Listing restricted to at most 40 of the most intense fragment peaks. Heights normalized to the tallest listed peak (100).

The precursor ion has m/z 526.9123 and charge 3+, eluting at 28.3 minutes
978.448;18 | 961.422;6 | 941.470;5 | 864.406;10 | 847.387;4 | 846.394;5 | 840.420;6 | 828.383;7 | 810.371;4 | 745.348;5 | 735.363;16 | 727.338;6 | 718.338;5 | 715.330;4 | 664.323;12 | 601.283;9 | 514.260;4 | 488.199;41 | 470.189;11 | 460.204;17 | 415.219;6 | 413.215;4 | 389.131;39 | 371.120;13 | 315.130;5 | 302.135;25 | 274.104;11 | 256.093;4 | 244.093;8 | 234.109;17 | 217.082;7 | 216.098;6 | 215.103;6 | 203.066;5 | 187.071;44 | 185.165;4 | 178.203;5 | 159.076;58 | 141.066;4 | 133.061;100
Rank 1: DASDVINEAKSNTTN
Confidence: high, 99%
Monoisotopic mass: 1577.7169 Da; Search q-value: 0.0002; From protein: Uncharacterized protein (LOC112272658, A0A2K1IX92); Species: Physcomitrium patens; Precursor neutral mass: 1577.715 Da
Fragment ions: 133.061 y1 | 159.076 a2 | 187.071 b2 | 203.066 SD internal | 215.103 DV internal | 216.098 y2-H2O | 217.082 y2-NH3 | 234.109 y2 | 244.093 NE internal | 256.093 b3-H2O | 274.104 b3 | 302.135 SDV internal | 315.130 NEA internal | 371.120 b4-H2O | 389.131 b4 | 415.219 SDVI internal | 460.204 a5 | 470.189 b5-H2O | 488.199 b5 | 601.283 b6 | 664.323 y6 | 715.330 b7 | 718.338 y7-NH3 | 735.363 y7 | 846.394 y8-H2O | 847.387 y8-NH3 | 864.406 y8 | 961.422 y9-NH3 | 978.448 y9

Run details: Derived from Physcomitrium patens. Experimental condition: material: gametophore; extract: endogenous peptides. The workflow contained no protease digestion step. For these measurements the instrument was Q Exactive HF and fragmentation was done by HCD.